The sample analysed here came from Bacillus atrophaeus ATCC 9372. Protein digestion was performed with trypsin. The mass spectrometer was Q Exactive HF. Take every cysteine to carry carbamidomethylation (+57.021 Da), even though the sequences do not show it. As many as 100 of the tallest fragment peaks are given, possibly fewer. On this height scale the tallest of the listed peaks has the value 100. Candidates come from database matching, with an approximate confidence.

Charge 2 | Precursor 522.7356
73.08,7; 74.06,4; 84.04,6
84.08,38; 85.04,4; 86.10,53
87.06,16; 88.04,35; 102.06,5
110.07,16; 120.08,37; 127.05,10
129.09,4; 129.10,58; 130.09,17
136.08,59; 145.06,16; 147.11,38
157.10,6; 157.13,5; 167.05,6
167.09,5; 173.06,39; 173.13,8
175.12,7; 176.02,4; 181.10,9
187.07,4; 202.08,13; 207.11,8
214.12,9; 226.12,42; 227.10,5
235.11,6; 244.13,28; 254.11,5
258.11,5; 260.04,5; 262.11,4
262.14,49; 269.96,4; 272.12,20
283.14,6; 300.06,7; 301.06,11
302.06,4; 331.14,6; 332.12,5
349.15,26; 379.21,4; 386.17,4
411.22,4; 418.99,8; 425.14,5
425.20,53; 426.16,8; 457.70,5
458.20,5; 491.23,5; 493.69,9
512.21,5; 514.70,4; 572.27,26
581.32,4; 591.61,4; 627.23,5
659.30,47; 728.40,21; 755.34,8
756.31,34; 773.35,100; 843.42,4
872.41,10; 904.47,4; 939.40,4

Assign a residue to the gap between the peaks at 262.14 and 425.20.
Between the peaks lies a gap of 163.06, matching tyrosine (Y), for which the residue mass is 163.06.

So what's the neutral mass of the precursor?
Multiplying (m/z − 1.00728) by 2 gives a neutral mass of 1043.457 Da.

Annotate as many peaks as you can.
m/z 84.08: immonium K-NH3
m/z 87.06: immonium N
m/z 88.04: a1+
m/z 120.08: immonium F
m/z 129.10: y1-H2O+
m/z 130.09: y1-NH3+
m/z 136.08: immonium Y
m/z 145.06: a2+
m/z 147.11: y1+
m/z 157.10: internal-GV
m/z 173.06: b2+
m/z 202.08: internal-NS
m/z 207.11: internal-SF-CO
m/z 214.12: internal-VN
m/z 235.11: internal-SF
m/z 244.13: a3+
m/z 254.11: b3-H2O+
m/z 262.14: y2+
m/z 272.12: b3+
m/z 349.15: internal-NSF
m/z 386.17: b4+
m/z 425.20: y3+
m/z 572.27: y4+
m/z 659.30: y5+
m/z 755.34: y6-H2O+
m/z 756.31: y6-NH3+
m/z 773.35: y6+
m/z 872.41: y7+

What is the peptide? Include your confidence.
  DGVNSFYDK - confident, 99%

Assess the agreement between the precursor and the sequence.
Theory gives m/z 522.7353; the error is then +0.6 ppm.